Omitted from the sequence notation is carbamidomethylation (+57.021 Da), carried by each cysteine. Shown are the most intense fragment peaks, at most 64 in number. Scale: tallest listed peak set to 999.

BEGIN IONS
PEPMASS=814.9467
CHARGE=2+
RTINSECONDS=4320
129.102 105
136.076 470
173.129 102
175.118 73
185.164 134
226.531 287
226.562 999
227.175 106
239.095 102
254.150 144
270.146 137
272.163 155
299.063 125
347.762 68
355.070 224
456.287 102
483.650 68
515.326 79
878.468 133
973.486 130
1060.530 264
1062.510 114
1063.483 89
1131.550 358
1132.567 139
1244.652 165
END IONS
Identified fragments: y1 175.118 | b3-H2O 254.150 | b3 272.163 | y5 515.326 | y9 973.486 | y10 1060.530 | y11 1131.550 | y12 1244.652
Interpretation: ITGLIASAEEEGGIIR 90%
Modifications: none; Molecular formula: C70H121N19O25; Bond coverage: 7 of 15; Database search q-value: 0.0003; Protein match: methylmalonate-semialdehyde dehydrogenase (CoA acylating) (FOMPIDRAFT_1141209, S8EI46); Location: 383-398; Neutral mass: 1627.879 Da; Residues whose order the peaks leave open: I1-G3, A8-E11, G12-I15

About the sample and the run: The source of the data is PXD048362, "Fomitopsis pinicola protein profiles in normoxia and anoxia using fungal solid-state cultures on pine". The sample was taken from Fomitopsis pinicola. For digestion, trypsin was used. For these measurements the instrument was Orbitrap Exploris 480.